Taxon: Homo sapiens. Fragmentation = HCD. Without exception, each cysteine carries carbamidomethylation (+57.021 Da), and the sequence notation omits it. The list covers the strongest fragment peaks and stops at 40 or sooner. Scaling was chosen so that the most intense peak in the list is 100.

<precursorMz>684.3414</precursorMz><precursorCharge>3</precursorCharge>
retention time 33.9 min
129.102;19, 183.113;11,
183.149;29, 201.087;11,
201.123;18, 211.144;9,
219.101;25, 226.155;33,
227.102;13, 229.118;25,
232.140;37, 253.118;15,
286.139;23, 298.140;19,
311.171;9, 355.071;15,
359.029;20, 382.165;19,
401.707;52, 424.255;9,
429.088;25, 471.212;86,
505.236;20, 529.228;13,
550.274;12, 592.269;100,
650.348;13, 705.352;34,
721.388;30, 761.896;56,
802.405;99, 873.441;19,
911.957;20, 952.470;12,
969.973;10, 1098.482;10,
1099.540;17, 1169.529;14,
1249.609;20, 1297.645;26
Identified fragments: 183.15 (int PI-28); 201.09 (int EA); 201.12 (a2); 211.14 (int PI); 226.16 (int PK); 227.10 (int PE); 229.12 (b2); 232.14 (y2); 286.14 (b3); 298.14 (int PEA); 401.71 (y8^2+); 424.26 (int PKPT); 505.24 (y5); 529.23 (b6); 550.27 (y11^2+); 592.27 (y6); 650.35 (int PKPTPE); 705.35 (y7); 761.90 (y15^2+); 802.41 (y8); 873.44 (y9); 911.96 (y19^2+); 952.47 (b10); 1099.54 (y11); 1249.61 (b13); 1297.65 (y13)
What it could be:
1. LDGAGDPKPTPEAPISSADGR [0.99]
Modifications: none | Elemental formula: C86H139N25O33 | Calculated monoisotopic mass: 2049.9967 Da | Protein: Putative uncharacterized protein LINC02875 (LINC02875, Q86X59) | Location: 130-150